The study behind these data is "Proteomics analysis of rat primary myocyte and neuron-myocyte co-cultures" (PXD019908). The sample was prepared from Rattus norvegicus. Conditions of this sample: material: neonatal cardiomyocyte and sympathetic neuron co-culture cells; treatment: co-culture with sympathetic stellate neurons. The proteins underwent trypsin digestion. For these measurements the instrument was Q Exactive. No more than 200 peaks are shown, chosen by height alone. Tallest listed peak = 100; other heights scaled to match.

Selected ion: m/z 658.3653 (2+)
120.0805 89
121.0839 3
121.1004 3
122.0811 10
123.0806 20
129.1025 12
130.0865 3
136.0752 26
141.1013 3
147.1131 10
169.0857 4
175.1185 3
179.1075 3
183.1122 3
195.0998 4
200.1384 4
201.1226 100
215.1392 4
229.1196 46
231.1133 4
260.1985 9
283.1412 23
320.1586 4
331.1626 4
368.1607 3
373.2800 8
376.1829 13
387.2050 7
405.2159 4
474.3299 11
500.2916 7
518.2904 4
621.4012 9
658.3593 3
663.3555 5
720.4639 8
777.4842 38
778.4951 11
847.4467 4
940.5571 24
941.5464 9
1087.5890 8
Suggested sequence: DLFYGVFTLIK
Chance of being right: 0.99
Modified residues: none
Formula: C66H98N12O16
Precursor error: -4.8 ppm
Share of listed intensity explained: 75%
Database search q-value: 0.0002
Assigned peaks: 120.0805: Imm-F, 121.0839: Imm-F isotope, 129.1025: y1-H2O, 130.0865: y1-NH3, 136.0752: Imm-Y, 147.1131: y1, 201.1226: a2, 215.1392: internal TL, 229.1196: b2, 260.1985: y2, 320.1586: internal YGV, 368.1607: internal FYG, 373.2800: y3, 376.1829: b3, 405.2159: internal GVFT, 474.3299: y4, 621.4012: y5, 720.4639: y6, 777.4842: y7, 940.5571: y8